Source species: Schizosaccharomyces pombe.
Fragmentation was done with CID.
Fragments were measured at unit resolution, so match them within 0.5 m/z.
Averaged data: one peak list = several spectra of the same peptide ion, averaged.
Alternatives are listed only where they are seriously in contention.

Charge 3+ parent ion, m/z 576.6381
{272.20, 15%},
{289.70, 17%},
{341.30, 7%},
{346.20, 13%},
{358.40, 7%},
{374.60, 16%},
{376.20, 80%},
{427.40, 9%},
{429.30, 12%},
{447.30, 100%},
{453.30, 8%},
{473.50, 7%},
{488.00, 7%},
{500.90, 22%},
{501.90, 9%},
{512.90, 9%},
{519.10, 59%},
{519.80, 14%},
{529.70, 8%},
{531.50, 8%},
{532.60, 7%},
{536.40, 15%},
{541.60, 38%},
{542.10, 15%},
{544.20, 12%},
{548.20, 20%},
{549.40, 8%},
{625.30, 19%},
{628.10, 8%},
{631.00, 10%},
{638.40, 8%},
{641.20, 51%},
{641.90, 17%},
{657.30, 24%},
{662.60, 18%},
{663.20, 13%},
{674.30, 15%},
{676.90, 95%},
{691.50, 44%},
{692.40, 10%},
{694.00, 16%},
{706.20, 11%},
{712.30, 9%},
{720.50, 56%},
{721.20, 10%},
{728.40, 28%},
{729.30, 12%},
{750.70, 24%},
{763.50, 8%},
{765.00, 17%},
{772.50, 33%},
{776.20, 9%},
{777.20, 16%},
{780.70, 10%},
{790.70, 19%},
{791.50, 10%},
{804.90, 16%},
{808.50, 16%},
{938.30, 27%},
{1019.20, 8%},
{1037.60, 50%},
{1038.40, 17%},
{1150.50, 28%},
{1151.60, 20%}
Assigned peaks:
m/z 376.20: y3+ +SNR
m/z 447.30: y4+ +A
m/z 289.70: y5++ +M
m/z 691.50: y6+ +I
m/z 346.20: y6++
m/z 500.90: y9++ +PIV
m/z 536.40: y10++ +A
m/z 772.50: y14++
m/z 544.20: b5+
m/z 657.30: b6+ +L
m/z 728.40: b7+ +A
m/z 1037.60: b10+ +PIV
m/z 519.10: b10++
m/z 1150.50: b11+ +I
m/z 641.20: b12++ +M
m/z 676.90: b13++ +A
m/z 720.50: b14++ +S
m/z 272.20: y2-NH3+
m/z 358.40: y3-H2O+
m/z 674.30: y6-NH3+
m/z 429.30: b4+ or y4-H2O+
m/z 692.40: y6+ isotope
m/z 729.30: b7+ isotope
m/z 1038.40: b10+ isotope
m/z 1151.60: b11+ isotope
Top hit: ALEDDLAPIVIMASNR (confidence 99%)
Modifications: none | Molecular formula: C74H126N20O25S | Intensity explained: 62% | Bond coverage: 9 of 15 | Protein: RuvB-like helicase 2 (rvb2, O94692) | Stretches of unproven order: A1-L2, E3-D5, P8-V10, N15-R16